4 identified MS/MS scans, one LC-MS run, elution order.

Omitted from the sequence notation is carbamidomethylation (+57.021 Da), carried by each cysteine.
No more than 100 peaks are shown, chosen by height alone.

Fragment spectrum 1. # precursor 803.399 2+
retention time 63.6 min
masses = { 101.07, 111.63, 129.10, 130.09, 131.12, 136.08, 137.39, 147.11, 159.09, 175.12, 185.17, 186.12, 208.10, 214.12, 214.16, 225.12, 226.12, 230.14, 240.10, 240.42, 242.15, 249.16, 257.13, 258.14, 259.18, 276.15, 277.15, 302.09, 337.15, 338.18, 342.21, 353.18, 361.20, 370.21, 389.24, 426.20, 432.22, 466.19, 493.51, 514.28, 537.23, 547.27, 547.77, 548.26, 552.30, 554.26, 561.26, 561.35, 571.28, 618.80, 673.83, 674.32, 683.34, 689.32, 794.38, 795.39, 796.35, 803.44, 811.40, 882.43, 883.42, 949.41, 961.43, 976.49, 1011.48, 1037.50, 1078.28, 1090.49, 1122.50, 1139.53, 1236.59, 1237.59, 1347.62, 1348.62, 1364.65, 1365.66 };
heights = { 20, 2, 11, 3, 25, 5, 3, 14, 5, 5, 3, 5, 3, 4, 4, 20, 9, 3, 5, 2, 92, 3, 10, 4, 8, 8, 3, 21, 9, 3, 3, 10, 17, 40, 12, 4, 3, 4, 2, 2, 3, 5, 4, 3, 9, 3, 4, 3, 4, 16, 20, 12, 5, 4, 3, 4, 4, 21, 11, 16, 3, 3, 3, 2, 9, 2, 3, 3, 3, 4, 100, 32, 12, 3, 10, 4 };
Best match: LQQPQEAQMYLEK
Chance of being right: 0.99
Modifications: none
Intensity explained: 71%
Source protein: Uncharacterized protein (BSQ49_06360, A0A3S6QUG3)
Residues: 285-297
Measured neutral mass: 1604.783 Da
Annotation: 1236.59 [y10] | 242.15 [b2] | 370.21 [b3] | 1237.59 [y10 M+1] | 225.12 [b2-17] | 101.07 [imm Q] | 673.83 [y11-18^2] | 618.80 [y10^2] | 882.43 [y7] | 147.11 [y1] | 1347.62 [y11-17] | 389.24 [y3] | 129.10 [y1-18] | 811.40 [y6] | 353.18 [b3-17] | 257.13 [int(QQ)] | 1364.65 [y11] | 226.12 [int(QP)] | 552.30 [y4] | 1011.48 [y8] | 276.15 [y2] | 683.34 [y5] | 136.08 [imm Y] | 1139.53 [y9] | 795.39 [b7] | 561.26 [y9-18^2] | 214.16 [a2] | 426.20 [int(PQEA)] | 258.14 [y2-18] | 1365.66 [y11 M+1] | 342.21 [a3] | 249.16 [int(YL-28)] | 1348.62 [y11-17 M+1] | 1122.50 [y9-17] | 554.26 [int(PQEAQ)] | 794.38 [y6-17] | 277.15 [int(YL)] | 130.09 [y1-17]

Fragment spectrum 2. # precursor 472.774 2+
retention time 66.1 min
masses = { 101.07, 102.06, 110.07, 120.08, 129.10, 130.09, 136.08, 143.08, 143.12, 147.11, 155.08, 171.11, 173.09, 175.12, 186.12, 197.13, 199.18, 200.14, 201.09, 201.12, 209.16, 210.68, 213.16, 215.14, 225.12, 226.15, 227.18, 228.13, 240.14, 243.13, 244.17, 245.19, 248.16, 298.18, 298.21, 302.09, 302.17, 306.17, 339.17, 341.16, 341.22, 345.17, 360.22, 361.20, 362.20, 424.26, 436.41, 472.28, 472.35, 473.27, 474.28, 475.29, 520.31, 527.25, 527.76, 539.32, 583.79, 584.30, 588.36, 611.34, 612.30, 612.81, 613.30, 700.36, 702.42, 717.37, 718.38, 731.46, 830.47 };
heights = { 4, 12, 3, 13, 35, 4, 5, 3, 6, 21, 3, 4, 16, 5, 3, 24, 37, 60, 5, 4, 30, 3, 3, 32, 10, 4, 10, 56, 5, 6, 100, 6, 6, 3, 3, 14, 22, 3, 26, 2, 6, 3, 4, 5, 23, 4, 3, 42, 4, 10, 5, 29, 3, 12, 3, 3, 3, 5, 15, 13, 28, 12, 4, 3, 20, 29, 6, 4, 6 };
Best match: ELNLLNTK
Chance of being right: 0.90
Modifications: none
Intensity explained: 25%
Source protein: Septation ring formation regulator EzrA (ezrA, A0A3Q8C978)
Residues: 105-112
Measured neutral mass: 943.533 Da
Annotation: 129.10 [y1-18] | 215.14 [a2] | 475.29 [y4] | 339.17 [b3-18] | 362.20 [y3] | 147.11 [y1] | 702.42 [y6] | 102.06 [a1] | 225.12 [b2-18] | 243.13 [b2] | 248.16 [y2] | 130.09 [y1-17] | 345.17 [y3-17]

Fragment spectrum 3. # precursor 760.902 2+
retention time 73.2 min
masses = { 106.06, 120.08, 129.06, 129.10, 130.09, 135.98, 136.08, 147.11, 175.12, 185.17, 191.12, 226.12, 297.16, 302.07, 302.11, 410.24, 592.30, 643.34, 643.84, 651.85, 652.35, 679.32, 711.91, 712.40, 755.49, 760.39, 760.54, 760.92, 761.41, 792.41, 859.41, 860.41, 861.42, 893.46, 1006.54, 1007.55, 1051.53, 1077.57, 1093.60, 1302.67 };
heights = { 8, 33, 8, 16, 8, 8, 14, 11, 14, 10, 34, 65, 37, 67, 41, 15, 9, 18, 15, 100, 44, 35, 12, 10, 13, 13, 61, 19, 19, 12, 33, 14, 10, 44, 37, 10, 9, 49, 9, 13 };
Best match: AFPQALTISSQTEK
Chance of being right: 0.99
Modifications: none
Intensity explained: 58%
Source protein: Xaa-Pro dipeptidyl-peptidase (pepX, A0A3Q8CS18)
Residues: 47-60
Measured neutral mass: 1519.789 Da
Annotation: 651.85 [y12^2] | 226.12 [int(PQ)] | 1077.57 [y10] | 652.35 [y12^2 M+1] | 893.46 [y8] | 1006.54 [y9] | 297.16 [int(PQA)] | 679.32 [y6] | 191.12 [a2] | 120.08 [imm F] | 643.34 [y12-17^2] | 129.10 [y1-18] | 643.84 [y12-17^2 M+1] | 1302.67 [y12] | 792.41 [y7] | 147.11 [y1] | 592.30 [y5] | 130.09 [y1-17]

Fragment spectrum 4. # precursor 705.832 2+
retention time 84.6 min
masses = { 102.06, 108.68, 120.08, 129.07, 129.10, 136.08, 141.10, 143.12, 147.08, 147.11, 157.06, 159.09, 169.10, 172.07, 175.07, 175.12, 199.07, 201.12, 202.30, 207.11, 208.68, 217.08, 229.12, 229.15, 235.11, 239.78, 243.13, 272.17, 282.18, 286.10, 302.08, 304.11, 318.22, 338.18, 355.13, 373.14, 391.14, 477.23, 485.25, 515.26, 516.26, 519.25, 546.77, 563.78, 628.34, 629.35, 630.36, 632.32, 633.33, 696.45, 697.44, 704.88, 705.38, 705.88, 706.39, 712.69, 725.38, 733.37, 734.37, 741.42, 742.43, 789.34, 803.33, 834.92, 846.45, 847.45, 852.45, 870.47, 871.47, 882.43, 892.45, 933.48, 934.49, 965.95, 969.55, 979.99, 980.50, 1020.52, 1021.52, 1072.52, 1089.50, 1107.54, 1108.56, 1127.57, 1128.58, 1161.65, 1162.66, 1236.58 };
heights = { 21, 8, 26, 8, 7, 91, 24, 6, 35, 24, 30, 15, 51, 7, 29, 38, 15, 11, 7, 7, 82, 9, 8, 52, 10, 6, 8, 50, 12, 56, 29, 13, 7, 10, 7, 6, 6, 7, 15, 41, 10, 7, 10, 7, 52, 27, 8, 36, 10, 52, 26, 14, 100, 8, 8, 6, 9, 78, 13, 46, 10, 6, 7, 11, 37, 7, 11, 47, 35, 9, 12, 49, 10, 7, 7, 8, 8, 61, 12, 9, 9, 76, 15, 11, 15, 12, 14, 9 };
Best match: SSESSSLTFFYR
Chance of being right: 0.99
Modifications: none
Intensity explained: 42%
Source protein: MucBP domain-containing protein (BSQ49_08770, A0A3Q8CA76)
Residues: 184-195
Measured neutral mass: 1409.649 Da
Annotation: 136.08 [imm Y] | 733.37 [y5] | 1107.54 [y9] | 1020.52 [y8] | 286.10 [b3-18] | 933.48 [y7] | 175.12 [y1] | 846.45 [y6] | 632.32 [y4] | 147.08 [a2] | 157.06 [b2-18] | 175.07 [b2] | 120.08 [imm F] | 102.06 [imm E] | 199.07 [int(SE-18)] | 1108.56 [y9 M+1] | 485.25 [y3] | 304.11 [b3] | 734.37 [y5 M+1] | 1021.52 [y8 M+1] | 201.12 [int(SL)] | 338.18 [y2] | 934.49 [y7 M+1] | 217.08 [int(SE)] | 1236.58 [y10] | 847.45 [y6 M+1] | 391.14 [b4] | 373.14 [b4-18]

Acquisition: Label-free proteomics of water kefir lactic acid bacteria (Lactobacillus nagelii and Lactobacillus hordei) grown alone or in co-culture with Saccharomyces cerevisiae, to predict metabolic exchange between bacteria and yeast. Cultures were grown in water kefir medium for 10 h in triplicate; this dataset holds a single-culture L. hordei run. Cultures TCA-precipitated, acetone washed, urea lysis with glass-bead disruption, DTT reduction, chloroacetamide alkylation, trypsin digestion, C18 desalting; nanoLC C18 120 min gradient on Q Exactive HF, data-dependent HCD, label-free. Experimental condition: organism: Liquorilactobacillus hordei; strain: TMW 1.1822; material: whole culture cells; treatment: none (single culture); time: 10 hour; medium: water kefir medium. The peptides come from proteins digested with trypsin. MS instrument: Q Exactive HF | fragmentation: HCD.